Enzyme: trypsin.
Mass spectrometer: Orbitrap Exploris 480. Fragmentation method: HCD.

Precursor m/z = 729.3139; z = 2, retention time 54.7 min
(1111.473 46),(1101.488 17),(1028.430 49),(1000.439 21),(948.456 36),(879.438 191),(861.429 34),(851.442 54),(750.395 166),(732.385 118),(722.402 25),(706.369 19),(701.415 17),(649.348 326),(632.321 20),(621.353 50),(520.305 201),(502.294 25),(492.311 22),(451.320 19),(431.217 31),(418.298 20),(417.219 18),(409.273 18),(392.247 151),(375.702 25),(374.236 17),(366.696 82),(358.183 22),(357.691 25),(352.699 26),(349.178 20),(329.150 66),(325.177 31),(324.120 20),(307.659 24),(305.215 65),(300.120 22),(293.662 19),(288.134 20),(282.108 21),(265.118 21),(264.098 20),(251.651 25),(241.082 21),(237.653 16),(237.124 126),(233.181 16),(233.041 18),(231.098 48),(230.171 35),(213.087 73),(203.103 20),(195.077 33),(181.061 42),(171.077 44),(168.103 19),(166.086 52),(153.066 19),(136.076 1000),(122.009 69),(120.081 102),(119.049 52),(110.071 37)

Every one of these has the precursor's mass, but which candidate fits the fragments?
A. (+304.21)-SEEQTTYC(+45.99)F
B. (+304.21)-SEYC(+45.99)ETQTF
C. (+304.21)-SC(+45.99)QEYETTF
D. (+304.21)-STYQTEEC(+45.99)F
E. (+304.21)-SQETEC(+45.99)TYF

Result: E, (+304.21)-SQETEC(+45.99)TYF. Matched b and y ions stand at 3 for A, 2 for B, 2 for C, 2 for D and 8 for E.

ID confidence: 99%
Identified fragments: 120.081 (F immonium) | 136.076 (Y immonium) | 166.086 (y1) | 203.103 (ET-CO internal) | 213.087 (ET-H2O internal) | 231.098 (ET internal) | 237.124 (TY-CO internal) | 265.118 (TY internal) | 305.215 (cleaved tag) | 329.150 (y2) | 392.247 (b1) | 492.311 (a2) | 502.294 (b2-H2O) | 520.305 (b2) | 621.353 (a3) | 632.321 (b3-NH3) | 649.348 (b3) | 722.402 (a4) | 732.385 (b4-H2O) | 750.395 (b4) | 851.442 (a5) | 861.429 (b5-H2O) | 879.438 (b5) | 1000.439 (a6) | 1028.430 (b6) | 1111.473 (b7-H2O)